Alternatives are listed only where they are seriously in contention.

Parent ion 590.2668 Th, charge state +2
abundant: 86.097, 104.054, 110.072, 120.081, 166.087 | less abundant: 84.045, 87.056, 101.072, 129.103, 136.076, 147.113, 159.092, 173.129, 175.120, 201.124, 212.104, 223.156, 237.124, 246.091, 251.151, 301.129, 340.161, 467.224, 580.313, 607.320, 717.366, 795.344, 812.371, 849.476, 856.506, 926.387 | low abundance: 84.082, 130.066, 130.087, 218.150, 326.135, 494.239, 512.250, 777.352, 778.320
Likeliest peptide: GPNATAWNMAF [near certain]
Calculated mass: 1178.5179 Da; Intensity explained: 50%; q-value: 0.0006; Source protein: SGT1 protein (SMACR_03192, A0A8S9A196); Species: Sordaria macrospora; Observed mass: 1178.519 Da; Peptide ends: one end was not made by the enzyme; Order not shown by the fragments: G1-A4, T5-A6, W7-N8
Fragment annotation: 87.056 = N immonium, 104.054 = M immonium, 120.081 = F immonium, 159.092 = W immonium, 166.087 = y1, 212.104 = internal-PN, 237.124 = y2, 246.091 = internal-NM, 301.129 = internal-WN, 340.161 = b4, 494.239 = b6-18, 512.250 = b6, 795.344 = b8-17, 812.371 = b8, 926.387 = b9-17

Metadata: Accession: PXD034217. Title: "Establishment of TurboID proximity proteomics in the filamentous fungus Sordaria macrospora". Sample: Sordaria macrospora. Conditions of this sample: material: mycelium; medium: Sordaria Westergaard's medium with 50 nM biotin and 40 mg/L arginine; time: 4 days growth; treatment: biotin boost 10 µM, 30 min; extract: biotin affinity purification (Strep-Tactin). Protease used: trypsin. Measurements were performed with Q Exactive HF as the instrument. The peak lists were processed by MaxQuant, which moves fragments of known charge to their 1+ m/z.